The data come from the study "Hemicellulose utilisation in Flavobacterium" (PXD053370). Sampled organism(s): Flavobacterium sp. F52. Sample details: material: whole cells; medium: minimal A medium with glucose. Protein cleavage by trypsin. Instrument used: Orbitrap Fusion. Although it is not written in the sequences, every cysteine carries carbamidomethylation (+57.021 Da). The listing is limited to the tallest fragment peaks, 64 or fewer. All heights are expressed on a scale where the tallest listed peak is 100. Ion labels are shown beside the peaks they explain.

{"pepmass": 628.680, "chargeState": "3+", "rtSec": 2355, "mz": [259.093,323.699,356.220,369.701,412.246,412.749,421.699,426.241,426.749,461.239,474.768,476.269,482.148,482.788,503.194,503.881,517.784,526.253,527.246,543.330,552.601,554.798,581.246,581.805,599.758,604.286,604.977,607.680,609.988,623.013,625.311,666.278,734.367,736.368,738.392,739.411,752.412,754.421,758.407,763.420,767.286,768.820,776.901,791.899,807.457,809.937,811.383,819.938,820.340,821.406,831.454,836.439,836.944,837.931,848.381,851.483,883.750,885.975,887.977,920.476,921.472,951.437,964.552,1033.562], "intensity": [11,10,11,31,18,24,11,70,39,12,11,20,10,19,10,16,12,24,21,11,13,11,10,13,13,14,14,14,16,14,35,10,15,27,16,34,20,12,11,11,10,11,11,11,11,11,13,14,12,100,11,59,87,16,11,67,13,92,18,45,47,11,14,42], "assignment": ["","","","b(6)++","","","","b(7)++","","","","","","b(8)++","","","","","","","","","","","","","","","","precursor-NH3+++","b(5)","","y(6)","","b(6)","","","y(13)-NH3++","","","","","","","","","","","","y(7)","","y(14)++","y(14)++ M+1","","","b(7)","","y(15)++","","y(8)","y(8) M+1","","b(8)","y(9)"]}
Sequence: IVM(+15.99)QHLLIVSDDMIIK, 0.99
Mods: oxidation on M3 | Formula: C84H146N20O24S2 | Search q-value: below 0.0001 | Precursor neutral mass: 1883.018 Da | Order not shown by the fragments: M3-H5, D11-K16